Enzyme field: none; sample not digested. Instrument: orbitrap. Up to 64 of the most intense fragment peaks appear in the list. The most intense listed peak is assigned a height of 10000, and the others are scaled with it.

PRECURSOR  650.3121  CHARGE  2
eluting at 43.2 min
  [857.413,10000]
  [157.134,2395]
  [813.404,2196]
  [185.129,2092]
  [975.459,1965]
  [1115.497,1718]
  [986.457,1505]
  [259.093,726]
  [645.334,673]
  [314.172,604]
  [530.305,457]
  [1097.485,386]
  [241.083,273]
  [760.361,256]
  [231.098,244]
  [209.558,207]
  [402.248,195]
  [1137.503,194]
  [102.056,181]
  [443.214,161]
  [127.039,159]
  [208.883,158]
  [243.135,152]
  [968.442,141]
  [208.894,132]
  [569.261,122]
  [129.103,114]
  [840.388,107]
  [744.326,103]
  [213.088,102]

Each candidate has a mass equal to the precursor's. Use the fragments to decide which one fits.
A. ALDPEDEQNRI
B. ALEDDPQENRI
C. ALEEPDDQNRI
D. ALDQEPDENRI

C, that is, ALEEPDDQNRI.

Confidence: confident, 99%
Peak assignments: 402.248 -> y3; 530.305 -> y4; 645.334 -> y5; 760.361 -> y6; 857.413 -> y7; 986.457 -> y8; 1115.497 -> y9; 185.129 -> b2; 314.172 -> b3; 443.214 -> b4; 840.388 -> y7-17; 968.442 -> y8-18; 1097.485 -> y9-18; 157.134 -> a2; 213.088 -> int. PD; 231.098 -> int. EE-28; 241.083 -> int. EE-18; 243.135 -> int. LE; 259.093 -> int. EE; 102.056 -> E immonium